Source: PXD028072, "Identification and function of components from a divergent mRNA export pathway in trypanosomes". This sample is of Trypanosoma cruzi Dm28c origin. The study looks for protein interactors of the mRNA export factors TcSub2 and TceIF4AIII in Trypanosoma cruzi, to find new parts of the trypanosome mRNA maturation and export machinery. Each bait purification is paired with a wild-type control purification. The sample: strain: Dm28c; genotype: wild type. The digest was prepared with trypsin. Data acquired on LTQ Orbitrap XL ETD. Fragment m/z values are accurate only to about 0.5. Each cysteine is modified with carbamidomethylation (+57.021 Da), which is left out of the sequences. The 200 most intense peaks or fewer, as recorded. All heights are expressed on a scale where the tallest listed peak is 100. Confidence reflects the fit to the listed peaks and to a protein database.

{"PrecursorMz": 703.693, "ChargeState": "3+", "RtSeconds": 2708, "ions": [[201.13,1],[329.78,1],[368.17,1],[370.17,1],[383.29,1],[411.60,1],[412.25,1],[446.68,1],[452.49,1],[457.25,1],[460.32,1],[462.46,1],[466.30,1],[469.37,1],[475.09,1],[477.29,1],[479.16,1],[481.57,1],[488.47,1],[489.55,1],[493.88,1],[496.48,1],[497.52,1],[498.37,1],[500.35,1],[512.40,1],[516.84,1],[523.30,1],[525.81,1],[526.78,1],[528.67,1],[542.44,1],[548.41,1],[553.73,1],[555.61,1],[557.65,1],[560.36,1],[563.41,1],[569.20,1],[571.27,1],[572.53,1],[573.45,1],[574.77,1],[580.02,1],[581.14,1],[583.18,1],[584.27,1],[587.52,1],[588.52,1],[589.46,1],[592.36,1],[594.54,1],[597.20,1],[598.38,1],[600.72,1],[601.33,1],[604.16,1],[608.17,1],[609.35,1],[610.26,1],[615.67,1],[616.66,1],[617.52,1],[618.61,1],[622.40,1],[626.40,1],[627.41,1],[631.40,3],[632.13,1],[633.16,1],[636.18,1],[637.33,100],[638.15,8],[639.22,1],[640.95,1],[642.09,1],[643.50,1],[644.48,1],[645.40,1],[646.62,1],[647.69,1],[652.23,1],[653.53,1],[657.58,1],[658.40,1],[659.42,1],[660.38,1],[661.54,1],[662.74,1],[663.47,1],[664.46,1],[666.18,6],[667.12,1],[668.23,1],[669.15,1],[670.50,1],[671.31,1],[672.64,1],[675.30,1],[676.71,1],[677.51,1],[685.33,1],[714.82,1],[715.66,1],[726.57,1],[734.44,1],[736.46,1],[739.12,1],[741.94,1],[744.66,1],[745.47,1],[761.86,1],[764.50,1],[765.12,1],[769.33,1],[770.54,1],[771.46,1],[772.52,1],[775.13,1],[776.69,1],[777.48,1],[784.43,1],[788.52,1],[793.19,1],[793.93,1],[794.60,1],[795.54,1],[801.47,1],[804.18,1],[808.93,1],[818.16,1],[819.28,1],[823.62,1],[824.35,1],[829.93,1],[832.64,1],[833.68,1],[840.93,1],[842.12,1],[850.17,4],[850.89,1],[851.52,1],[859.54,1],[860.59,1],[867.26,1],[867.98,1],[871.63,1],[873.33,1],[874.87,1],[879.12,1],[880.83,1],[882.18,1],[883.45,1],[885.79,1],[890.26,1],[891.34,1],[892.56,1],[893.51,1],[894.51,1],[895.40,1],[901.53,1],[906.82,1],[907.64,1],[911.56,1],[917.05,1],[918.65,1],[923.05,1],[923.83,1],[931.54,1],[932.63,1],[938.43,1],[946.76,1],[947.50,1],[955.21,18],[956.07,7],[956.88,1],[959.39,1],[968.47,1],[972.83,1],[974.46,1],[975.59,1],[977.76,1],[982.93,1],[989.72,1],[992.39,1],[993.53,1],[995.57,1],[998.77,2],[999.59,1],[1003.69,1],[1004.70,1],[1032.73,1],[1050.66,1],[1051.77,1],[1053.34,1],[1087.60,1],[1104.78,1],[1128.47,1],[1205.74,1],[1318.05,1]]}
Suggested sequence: ISPLNGVHGM(+15.99)IDSNPEALTK [0.90]
PTMs: oxidation on M10; Elemental formula: C90H149N25O31S; Matched intensity: 62%; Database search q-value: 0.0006; Order not fixed by the main ion series: P3-L4, N5-K20
Peak annotations: 637.33 y18(3+), 666.18 y19(3+), 850.17 y16(2+), 955.21 y18(2+)